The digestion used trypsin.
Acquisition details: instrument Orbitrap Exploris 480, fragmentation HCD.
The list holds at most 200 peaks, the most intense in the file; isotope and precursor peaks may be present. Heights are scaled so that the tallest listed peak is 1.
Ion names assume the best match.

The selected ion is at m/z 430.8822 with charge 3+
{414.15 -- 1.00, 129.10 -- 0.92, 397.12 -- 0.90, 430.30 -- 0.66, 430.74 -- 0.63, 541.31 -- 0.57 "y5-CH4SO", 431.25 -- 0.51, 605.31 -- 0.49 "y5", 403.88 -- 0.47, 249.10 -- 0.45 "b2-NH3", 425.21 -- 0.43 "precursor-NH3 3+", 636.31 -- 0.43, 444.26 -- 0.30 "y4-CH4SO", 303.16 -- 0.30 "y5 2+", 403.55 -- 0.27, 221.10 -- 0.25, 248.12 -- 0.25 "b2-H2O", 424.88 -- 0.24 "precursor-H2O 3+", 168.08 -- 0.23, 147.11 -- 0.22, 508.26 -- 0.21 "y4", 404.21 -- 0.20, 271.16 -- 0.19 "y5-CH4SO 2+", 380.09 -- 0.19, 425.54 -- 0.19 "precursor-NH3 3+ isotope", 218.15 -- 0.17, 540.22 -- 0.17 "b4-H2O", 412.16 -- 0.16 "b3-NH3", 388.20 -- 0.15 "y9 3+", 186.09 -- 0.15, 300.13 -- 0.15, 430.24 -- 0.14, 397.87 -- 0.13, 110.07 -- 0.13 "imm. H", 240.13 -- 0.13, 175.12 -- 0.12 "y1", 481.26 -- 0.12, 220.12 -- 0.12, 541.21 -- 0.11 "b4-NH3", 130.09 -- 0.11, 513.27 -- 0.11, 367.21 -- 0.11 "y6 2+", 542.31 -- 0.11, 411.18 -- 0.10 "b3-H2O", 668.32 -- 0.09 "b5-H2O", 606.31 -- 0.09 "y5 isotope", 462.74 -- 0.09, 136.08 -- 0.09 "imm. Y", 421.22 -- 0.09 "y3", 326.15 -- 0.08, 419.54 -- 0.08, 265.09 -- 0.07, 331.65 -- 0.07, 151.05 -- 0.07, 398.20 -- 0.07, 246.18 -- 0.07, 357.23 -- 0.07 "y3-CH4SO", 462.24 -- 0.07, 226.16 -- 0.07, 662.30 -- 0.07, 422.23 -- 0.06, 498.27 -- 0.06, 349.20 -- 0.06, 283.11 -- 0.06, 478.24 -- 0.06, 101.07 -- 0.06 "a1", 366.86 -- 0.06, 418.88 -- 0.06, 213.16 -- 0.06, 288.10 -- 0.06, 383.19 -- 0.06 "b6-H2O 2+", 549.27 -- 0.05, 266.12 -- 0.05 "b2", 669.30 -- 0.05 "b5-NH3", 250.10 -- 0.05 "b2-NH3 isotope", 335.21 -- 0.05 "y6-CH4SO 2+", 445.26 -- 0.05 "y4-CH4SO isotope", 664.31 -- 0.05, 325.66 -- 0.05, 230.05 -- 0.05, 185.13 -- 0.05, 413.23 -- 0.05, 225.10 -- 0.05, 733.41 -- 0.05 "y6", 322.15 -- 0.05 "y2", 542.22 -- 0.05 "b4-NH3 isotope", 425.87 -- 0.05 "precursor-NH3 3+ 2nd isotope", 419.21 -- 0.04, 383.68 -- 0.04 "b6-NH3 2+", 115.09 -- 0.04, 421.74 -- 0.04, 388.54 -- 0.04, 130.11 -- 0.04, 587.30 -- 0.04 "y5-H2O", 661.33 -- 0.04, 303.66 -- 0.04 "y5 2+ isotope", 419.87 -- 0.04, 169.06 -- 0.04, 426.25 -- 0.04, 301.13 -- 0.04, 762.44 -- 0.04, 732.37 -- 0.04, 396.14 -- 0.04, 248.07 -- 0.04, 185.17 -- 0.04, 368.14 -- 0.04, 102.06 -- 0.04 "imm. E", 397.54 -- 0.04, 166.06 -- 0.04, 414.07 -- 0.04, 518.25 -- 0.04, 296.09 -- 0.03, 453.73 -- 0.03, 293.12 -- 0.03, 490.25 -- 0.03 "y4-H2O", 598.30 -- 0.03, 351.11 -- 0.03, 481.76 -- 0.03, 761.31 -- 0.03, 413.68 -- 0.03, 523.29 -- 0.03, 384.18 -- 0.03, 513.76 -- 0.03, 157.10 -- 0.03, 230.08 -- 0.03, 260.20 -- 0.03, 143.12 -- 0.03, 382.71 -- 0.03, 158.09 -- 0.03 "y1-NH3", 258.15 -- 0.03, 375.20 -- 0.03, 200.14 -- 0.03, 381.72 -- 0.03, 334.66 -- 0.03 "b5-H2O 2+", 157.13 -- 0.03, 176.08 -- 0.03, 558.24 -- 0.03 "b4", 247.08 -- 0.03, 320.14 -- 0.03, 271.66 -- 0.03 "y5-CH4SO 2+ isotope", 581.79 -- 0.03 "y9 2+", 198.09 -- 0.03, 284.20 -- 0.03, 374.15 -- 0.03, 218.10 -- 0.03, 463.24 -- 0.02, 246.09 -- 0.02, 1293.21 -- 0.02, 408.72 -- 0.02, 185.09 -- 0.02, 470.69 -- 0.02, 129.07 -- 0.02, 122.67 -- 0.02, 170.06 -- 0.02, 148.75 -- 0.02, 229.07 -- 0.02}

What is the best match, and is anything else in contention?
QHYEKPSVM[+15.9949]R
Est. probability: 0.99